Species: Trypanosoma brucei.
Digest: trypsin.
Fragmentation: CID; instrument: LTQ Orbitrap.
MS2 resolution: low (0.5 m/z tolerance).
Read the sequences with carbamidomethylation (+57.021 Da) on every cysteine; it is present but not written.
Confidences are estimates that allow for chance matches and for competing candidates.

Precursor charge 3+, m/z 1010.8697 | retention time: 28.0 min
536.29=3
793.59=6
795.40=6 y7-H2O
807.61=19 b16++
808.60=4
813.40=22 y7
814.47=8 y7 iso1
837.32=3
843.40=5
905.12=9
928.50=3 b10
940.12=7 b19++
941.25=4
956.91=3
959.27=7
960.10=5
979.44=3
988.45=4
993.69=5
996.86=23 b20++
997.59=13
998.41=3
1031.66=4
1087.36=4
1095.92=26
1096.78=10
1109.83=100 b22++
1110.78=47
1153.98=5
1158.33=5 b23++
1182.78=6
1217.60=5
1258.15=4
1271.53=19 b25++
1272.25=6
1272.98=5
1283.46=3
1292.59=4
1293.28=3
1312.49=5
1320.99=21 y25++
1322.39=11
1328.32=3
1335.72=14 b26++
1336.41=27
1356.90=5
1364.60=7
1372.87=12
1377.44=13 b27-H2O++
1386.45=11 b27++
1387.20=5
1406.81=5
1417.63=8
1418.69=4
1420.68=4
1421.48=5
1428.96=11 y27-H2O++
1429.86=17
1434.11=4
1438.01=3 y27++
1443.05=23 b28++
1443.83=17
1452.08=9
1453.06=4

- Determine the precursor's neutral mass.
  Mass (neutral) 3029.587 Da, computed as (m/z − 1.00728) × 3.

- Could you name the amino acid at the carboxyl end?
  Lysine [K].

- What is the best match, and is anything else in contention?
  GVYAGGPLGRPAPYTRPPANPQPPEETLK
How sure: confident

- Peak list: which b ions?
  b10, b16, b19, b20, b22, b23, b25, b26, b27 and b28.

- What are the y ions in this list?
  y7, y25 and y27.

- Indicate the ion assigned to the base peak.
  m/z 1109.83 is due to b22++, that is, the first 22 residues (GVYAGGPLGRPAPYTRPPANPQ), charge 2+.